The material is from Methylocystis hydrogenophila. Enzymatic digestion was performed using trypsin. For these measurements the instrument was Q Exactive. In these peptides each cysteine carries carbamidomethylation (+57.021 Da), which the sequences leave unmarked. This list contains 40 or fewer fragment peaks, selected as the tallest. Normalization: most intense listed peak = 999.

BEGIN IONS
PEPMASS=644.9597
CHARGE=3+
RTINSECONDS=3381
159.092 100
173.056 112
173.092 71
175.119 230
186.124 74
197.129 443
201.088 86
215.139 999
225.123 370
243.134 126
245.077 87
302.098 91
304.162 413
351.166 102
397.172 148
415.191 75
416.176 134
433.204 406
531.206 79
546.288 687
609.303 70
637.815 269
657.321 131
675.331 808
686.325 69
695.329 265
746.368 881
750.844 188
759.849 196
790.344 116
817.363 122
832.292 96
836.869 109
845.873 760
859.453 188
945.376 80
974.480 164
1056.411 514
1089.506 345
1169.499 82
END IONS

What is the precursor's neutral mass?
Applying (m/z − 1.00728) × 3 yields 1931.857 Da.

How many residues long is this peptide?
Its length is 17 residues.

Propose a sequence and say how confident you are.
ELGDEDGKDDLAELEER
Conf.: 0.99

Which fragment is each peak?
y1: 175.12
y2: 304.16
y3: 433.20
y4: 546.29
y5: 675.33
y6: 746.37
y7: 859.45
y8: 974.48
y9: 1089.51
y10 2+: 609.30
y11 2+: 637.82
y12 2+: 695.33
y13 2+: 759.85
y14 2+: 817.36
y15 2+: 845.87
b2: 243.13
b14 2+: 750.84
y3-H2O: 415.19
y3-NH3: 416.18
y5-H2O: 657.32
y12-H2O 2+: 686.33
y15-H2O 2+: 836.87
b2-H2O: 225.12
b4-H2O: 397.17
b10-H2O: 1056.41
b11-H2O: 1169.50
a2: 215.14
internal-GD: 173.06
internal-AE-CO: 173.09
internal-GK: 186.12
internal-AE: 201.09
internal-DE: 245.08
internal-GDE: 302.10